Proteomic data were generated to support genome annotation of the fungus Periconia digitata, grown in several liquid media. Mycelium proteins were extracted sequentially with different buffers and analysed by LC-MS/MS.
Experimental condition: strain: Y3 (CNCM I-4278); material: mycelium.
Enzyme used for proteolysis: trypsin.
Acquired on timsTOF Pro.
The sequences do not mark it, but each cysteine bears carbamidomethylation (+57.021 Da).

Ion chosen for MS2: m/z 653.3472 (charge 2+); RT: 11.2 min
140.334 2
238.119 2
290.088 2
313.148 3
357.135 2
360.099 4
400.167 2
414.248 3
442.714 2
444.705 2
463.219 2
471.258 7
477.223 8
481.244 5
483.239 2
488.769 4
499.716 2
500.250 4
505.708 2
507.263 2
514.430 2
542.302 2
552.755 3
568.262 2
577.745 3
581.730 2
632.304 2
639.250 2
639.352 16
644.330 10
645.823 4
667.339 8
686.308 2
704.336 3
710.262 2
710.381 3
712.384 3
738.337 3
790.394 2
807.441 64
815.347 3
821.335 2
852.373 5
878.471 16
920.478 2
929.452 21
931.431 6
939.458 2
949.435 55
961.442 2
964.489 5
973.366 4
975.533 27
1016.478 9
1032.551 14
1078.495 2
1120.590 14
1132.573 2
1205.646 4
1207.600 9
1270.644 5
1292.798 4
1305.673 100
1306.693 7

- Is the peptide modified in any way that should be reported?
  The answer is no.

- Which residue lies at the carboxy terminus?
  Arginine (R)

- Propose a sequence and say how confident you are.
  VSSGPAPAPQAPAR 99%

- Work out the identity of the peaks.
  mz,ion
313.148,b4-H2O
414.248,y4
481.244,b6-H2O
542.302,y5
639.352,y6
644.330,parent-H2O²⁺
667.339,b8
710.381,y7
807.441,y8
878.471,y9
975.533,y10
1032.551,y11
1305.673,parent

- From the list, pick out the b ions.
  b8.

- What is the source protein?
  PhoD-like phosphatase domain-containing protein (PDIGIT_LOCUS2049, A0A9W4U7C8), residues 238 to 251.

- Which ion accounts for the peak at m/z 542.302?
  The m/z 542.302 peak is y5, meaning the last 5 residues (QAPAR), charge 1+.